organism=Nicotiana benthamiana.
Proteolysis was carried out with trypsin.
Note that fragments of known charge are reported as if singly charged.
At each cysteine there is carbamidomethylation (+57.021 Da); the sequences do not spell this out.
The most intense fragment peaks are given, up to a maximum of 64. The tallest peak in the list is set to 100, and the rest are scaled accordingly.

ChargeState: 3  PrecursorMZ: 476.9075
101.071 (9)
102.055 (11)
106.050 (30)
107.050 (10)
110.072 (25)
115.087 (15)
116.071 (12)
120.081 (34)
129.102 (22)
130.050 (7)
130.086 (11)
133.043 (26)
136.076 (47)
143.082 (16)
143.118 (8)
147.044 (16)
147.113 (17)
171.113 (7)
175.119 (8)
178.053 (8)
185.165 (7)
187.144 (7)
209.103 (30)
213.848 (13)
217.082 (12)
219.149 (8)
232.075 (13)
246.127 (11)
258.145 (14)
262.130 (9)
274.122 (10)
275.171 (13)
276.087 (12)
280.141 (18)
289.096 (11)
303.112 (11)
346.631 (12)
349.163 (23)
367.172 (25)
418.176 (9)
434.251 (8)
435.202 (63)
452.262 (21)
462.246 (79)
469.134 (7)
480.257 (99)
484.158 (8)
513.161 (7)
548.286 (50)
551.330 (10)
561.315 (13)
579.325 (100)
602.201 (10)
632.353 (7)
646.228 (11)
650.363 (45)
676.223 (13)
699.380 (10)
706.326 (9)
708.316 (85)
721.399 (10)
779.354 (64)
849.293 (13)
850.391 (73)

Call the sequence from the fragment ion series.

The uncharged mass of the precursor at m/z 476.9075 (3+) is 1427.701 Da.

Reading the y ions from the C-terminus, with water plus a proton (19.018) as the start:
y1 147.113: +128.095 = K
y2 275.171: +128.058 = Q
y3 435.202: +160.031 = C(+57.02)
y4 548.286: +113.084 = L/I
y5 708.316: +160.030 = C(+57.02)
y6 779.354: +71.038 = A
y7 850.391: +71.037 = A
Between the last y ion and the whole peptide (MH+): 578.32 = an unassigned stretch

b-ion ladder, read starting at the N-terminus, from a single proton (1.007):
b2 209.103: +208.096 = a gap that could be A + H
b3 280.141: +71.038 = A
b4 367.172: +87.031 = S
b5 480.257: +113.085 = L/I
b6 579.325: +99.068 = V
b7 650.363: +71.038 = A
b8 721.399: +71.036 = A

Combined: [208.096 Da]ASLVAACLCQK. These steps give only the mass of each gap. I and L are not distinguished.

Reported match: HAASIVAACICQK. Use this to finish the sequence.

HA weighs 208.096, for the gap of 208.096.
The whole peptide comes to 1427.701 Da, against 1427.701 measured.

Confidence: 99%
Fragment matches:
ion	m/z
b6	579.325
b5	480.257
y5	708.316
b5-H2O	462.246
y7	850.391
y6	779.354
y3	435.202
y4	548.286
b7	650.363
b2	209.103
imm. C(cam)	133.043
b4	367.172
imm. H	110.072
b4-H2O	349.163
y1-H2O	129.102
a5	452.262
b3	280.141
y1	147.113
int AA	143.082
int AA-CO	115.087
y2-NH3	258.145
y2	275.171
int AC	232.075
b6-H2O	561.315
int CQ	289.096
int CI-CO	246.127
y1-NH3	130.086
int AAC	303.112
b8	721.399
int CI	274.122
a6	551.330
imm. Q	101.071
b3-H2O	262.130
y3-NH3	418.176
int VA-CO	143.118
int VA	171.113
b7-H2O	632.353